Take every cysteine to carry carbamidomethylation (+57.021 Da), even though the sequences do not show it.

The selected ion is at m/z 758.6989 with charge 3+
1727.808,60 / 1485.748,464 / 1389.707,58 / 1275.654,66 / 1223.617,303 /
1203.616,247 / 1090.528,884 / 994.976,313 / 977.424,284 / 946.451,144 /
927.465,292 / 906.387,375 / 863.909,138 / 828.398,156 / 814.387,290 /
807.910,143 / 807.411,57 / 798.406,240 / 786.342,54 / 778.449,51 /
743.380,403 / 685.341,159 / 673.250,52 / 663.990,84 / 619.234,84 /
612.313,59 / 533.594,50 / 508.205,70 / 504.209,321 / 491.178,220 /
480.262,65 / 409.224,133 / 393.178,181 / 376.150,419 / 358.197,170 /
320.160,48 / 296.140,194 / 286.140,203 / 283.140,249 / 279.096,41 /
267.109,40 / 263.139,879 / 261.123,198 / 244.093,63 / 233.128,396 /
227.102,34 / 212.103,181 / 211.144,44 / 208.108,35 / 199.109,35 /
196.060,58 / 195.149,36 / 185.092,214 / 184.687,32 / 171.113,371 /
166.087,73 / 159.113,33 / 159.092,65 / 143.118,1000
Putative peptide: GIDPYDQPNAIYIERHEPF
Certainty: firm
Chemical formula: C104H148N26O32
Theoretical neutral mass: 2273.0753 Da
Error: -0.2 ppm
Backbone bonds with an ion: 12 of 18
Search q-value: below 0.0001
Taxon: Mus musculus
Order not shown by the fragments: G1-I2, Y5-D6, P8-A10, R15-E17
Labelled peaks: 166.087 [y(1)+], 263.139 [y(2)+], 685.341 [y(5)+], 814.387 [y(6)+], 927.465 [y(7)+], 1090.528 [y(8)+], 1203.616 [y(9)+], 1485.748 [y(12)+], 743.380 [y(12)++], 807.411 [y(13)++], 946.451 [y(15)++], 994.976 [y(16)++], 171.113 [b(2)+], 286.140 [b(3)+], 798.406 [y(13)-H2O++], 143.118 [a(2)+], 199.109 [EP-CO internal], 212.103 [PN internal], 227.102 [EP internal], 233.128 [PY-CO internal], 244.093 [DQ internal], 261.123 [PY internal], 267.109 [HE internal], 279.096 [YD internal], 283.140 [PNA internal], 376.150 [DPY internal], 491.178 [DPYD internal], 504.209 [PYDQ internal]

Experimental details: No protease was added before measurement. The peptides were measured on Q Exactive.